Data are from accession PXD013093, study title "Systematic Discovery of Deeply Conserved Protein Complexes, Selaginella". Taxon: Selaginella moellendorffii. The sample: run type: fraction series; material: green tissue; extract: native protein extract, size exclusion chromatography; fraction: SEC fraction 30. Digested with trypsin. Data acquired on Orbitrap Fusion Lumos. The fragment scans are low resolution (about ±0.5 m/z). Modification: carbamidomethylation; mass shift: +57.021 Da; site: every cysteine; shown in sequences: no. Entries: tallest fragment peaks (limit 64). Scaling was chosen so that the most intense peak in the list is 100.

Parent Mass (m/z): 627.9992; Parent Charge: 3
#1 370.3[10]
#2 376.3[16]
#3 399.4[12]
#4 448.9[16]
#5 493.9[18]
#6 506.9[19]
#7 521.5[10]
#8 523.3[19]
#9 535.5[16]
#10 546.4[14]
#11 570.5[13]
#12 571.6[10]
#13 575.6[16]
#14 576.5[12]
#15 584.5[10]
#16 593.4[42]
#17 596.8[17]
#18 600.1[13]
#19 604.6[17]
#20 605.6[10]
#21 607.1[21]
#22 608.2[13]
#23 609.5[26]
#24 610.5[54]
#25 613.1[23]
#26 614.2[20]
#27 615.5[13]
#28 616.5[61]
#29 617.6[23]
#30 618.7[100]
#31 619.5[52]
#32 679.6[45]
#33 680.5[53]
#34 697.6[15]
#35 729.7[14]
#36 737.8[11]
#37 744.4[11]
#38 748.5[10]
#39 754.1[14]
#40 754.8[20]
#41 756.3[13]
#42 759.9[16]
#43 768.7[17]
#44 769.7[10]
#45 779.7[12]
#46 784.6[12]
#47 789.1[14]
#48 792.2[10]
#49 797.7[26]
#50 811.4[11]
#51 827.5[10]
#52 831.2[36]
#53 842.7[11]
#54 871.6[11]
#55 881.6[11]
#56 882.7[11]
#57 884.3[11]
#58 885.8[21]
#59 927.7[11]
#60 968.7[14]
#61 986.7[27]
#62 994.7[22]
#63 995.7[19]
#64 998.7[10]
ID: QTIAGNVLVGSYGVFSNR
Assignment confidence: 90%
Modifications: none | Calculated monoisotopic mass: 1880.9745 Da | Observed mass: 1880.976 Da | Order taken from the database: Q1-V7, L8-V9, G10-S11, G13-V14, S16-R18
Interpreted peaks:
| m/z | ion |
|---|---|
| 376.3 | y3 |
| 523.3 | y4 |
| 679.6 | y6 |
| 842.7 | y7 |
| 986.7 | y9 |
| 493.9 | y9^2+ |
| 600.1 | y11^2+ |
| 680.5 | b14^2+ |
| 754.1 | b15^2+ |
| 779.7 | b8-18 |
| 593.4 | b12-18^2+ |
| 797.7 | b8 or b16^2+ |